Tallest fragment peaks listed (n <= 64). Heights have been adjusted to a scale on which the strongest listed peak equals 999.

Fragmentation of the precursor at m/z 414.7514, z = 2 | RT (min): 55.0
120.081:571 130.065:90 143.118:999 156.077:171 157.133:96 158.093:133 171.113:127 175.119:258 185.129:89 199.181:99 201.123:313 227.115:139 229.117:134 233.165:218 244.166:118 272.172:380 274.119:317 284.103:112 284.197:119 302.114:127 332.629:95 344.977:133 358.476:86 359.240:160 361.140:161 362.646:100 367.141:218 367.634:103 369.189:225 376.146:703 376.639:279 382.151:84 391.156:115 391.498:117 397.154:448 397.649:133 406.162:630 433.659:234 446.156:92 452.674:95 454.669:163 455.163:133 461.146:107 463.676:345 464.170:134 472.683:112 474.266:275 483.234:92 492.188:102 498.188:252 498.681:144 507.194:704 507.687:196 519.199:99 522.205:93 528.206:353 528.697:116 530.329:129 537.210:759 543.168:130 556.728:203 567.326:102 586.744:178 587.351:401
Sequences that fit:
  GAILDALR | likely, 75%
Precursor neutral mass: 827.488 Da
Ions assigned:
120.081 571 ?
130.065 90 ?
143.118 999 ?
156.077 171 ?
157.133 96 ?
158.093 133 y1-NH3
171.113 127 ?
175.119 258 y1
185.129 89 ?
199.181 99 ?
201.123 313 ?
227.115 139 ?
229.117 134 ?
233.165 218 ?
244.166 118 ?
272.172 380 ?
274.119 317 ?
284.103 112 ?
284.197 119 ?
302.114 127 ?
332.629 95 ?
344.977 133 ?
358.476 86 ?
359.240 160 y3
361.140 161 ?
362.646 100 ?
367.141 218 ?
367.634 103 ?
369.189 225 ?
376.146 703 ?
376.639 279 ?
382.151 84 ?
391.156 115 ?
391.498 117 ?
397.154 448 ?
397.649 133 ?
406.162 630 ?
433.659 234 ?
446.156 92 ?
452.674 95 ?
454.669 163 ?
455.163 133 ?
461.146 107 ?
463.676 345 ?
464.170 134 ?
472.683 112 ?
474.266 275 y4
483.234 92 ?
492.188 102 ?
498.188 252 ?
498.681 144 ?
507.194 704 ?
507.687 196 ?
519.199 99 ?
522.205 93 ?
528.206 353 ?
528.697 116 ?
530.329 129 ?
537.210 759 ?
543.168 130 ?
556.728 203 ?
567.326 102 ?
586.744 178 ?
587.351 401 y5

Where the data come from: The sample analysed here came from Moorella thermoacetica ATCC 39073. Sample details: strain: ATCC 39073. Proteins were subjected to digestion with trypsin. MS instrument: Orbitrap Fusion Lumos | fragmentation: HCD.